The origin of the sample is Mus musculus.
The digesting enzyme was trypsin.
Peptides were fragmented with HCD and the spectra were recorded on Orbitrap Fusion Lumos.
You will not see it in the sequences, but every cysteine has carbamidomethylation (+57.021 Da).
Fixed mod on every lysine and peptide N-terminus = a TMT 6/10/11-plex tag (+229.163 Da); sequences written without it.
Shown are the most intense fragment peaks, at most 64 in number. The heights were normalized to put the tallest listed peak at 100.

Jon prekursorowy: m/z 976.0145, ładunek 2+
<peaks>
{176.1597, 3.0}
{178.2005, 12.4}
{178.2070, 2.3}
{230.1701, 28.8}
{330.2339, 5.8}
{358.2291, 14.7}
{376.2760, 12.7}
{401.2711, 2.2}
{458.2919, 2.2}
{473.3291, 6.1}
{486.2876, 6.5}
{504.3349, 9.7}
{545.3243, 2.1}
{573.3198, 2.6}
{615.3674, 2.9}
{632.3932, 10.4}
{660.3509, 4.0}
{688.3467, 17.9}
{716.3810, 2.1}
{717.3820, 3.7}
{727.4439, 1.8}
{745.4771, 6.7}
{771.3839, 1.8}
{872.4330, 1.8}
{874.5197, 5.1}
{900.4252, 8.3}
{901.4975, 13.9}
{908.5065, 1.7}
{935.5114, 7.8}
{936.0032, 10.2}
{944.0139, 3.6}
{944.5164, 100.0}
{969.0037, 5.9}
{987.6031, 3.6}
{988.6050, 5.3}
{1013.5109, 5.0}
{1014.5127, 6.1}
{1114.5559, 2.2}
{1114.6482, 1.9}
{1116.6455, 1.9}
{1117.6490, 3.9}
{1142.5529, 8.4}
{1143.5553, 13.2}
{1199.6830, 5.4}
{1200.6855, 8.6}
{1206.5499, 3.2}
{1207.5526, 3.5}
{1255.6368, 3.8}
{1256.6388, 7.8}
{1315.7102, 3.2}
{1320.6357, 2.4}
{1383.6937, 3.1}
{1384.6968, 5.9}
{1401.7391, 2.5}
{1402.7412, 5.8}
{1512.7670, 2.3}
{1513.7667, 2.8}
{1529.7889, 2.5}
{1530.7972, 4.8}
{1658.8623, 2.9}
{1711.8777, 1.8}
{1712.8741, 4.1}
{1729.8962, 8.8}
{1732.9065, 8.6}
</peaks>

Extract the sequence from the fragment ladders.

The precursor ion (m/z 976.0145, charge 2+) has a neutral mass of 1950.014 Da.

y ladder from the C-terminus, baseline water + proton = 19.018:
y1 376.2760: +357.2582 = K(+229.16)
y2 504.3349: +128.0589 = Q
y3 632.3932: +128.0583 = Q
y4 745.4771: +113.0839 = L/I
y5 874.5197: +129.0426 = E
y6 987.6031: +113.0834 = L/I
y7 1116.6455: +129.0424 = E
The whole peptide (MH+) lies 834.38 above the last y ion, matching an unassigned stretch

b ladder (N-terminus first), start = proton (1.007):
b1 358.2291: +357.2218 = Q with the terminal +229.16
b2 486.2876: +128.0585 = Q
b3 573.3198: +87.0322 = S
b4 688.3467: +115.0269 = D
b? 1206.5499: +518.2032 = an unassigned stretch

From b 688.3467, y 1116.6455 and the neutral mass: 147.04 = M(+15.99)

The matching peptide is QQSDM[Oxidation]ELEIQQK; 1950.013 Da is its calculated mass. The ladders do not distinguish L from I.

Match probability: 0.99
Ion assignments: 376.2760 = y1 +K; 504.3349 = y2 +Q; 632.3932 = y3 +Q; 745.4771 = y4 +I; 874.5197 = y5 +E; 987.6031 = y6 +L; 1116.6455 = y7 +E; 358.2291 = b1 +Q; 486.2876 = b2 +Q; 573.3198 = b3 +S; 688.3467 = b4 +D; 1206.5499 = b8; 615.3674 = y3-17; 1199.6830 = y8-64; 1401.7391 = y10-64; 771.3839 = b5-64; 900.4252 = b6-64; 1013.5109 = b7-64; 1142.5529 = b8-64; 1255.6368 = b9-64; 1383.6937 = b10-64; 330.2339 = a1; 458.2919 = a2; 545.3243 = a3; 660.3509 = a4; 944.0139 = p-64(2+); 230.1701 = tag ion; 1014.5127 = b7-64 M+1; 1207.5526 = b8 M+1